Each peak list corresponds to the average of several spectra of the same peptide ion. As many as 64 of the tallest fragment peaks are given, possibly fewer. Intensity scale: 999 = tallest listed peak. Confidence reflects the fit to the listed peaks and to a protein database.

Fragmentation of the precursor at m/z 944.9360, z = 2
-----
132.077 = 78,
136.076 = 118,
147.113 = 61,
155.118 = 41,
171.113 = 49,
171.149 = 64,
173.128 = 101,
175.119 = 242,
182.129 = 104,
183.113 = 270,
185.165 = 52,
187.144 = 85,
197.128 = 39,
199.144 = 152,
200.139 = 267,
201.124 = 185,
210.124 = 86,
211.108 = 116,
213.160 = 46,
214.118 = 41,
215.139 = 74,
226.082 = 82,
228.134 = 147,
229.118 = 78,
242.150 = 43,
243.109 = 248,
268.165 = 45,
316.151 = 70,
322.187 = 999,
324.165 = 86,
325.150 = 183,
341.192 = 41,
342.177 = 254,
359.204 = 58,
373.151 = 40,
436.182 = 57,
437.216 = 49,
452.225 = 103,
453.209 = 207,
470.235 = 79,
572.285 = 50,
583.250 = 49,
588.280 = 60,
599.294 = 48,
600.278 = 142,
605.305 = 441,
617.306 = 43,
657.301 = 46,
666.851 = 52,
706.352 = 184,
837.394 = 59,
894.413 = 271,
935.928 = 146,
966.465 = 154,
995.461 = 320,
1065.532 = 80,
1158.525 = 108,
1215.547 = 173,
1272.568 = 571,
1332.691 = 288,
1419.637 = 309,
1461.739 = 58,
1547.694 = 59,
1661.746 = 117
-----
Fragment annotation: 175.12 = y1 +R, 322.19 = y2 +F, 437.22 = y3 +D, 605.31 = y5 +PA, 706.35 = y6 +T, 837.39 = y7 +M, 1158.53 = y10 +YTG, 1215.55 = y11 +G, 1272.57 = y12 +G, 1419.64 = y13 +F, 1547.69 = y14 +Q, 1661.75 = y15 +N, 228.13 = b2 +QV, 342.18 = b3 +N, 470.24 = b4 +Q, 617.31 = b5 +F, 894.41 = b8 +GGY, 995.46 = b9 +T, 588.28 = y5-NH3, 210.12 = b2-H2O, 211.11 = b2-NH3, 324.17 = b3-H2O, 325.15 = b3-NH3, 452.23 = b4-H2O, 453.21 = b4-NH3, 599.29 = b5-H2O, 600.28 = b5-NH3, 657.30 = b6-NH3, 200.14 = a2, 935.93 = precursor-H2O²⁺, 214.12 = int. VN, 243.11 = int. NQ, 136.08 = Y immonium
ID: QVNQFGGYTGMTPADFR (99%)
Modified residues: none | Elemental formula: C83H121N23O26S | Monoisotopic mass: 1887.8574 Da | Explained intensity: 70% | Bond coverage: 14 of 16 | Protein match: D-tagatose-1,6-bisphosphate aldolase subunit GatZ (gatZ, P0C8J8) | Position in protein: 49-65 | Order taken from the database: Q1-V2, P13-A14

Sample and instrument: organism=Escherichia coli. Tandem mass spectra were obtained by HCD.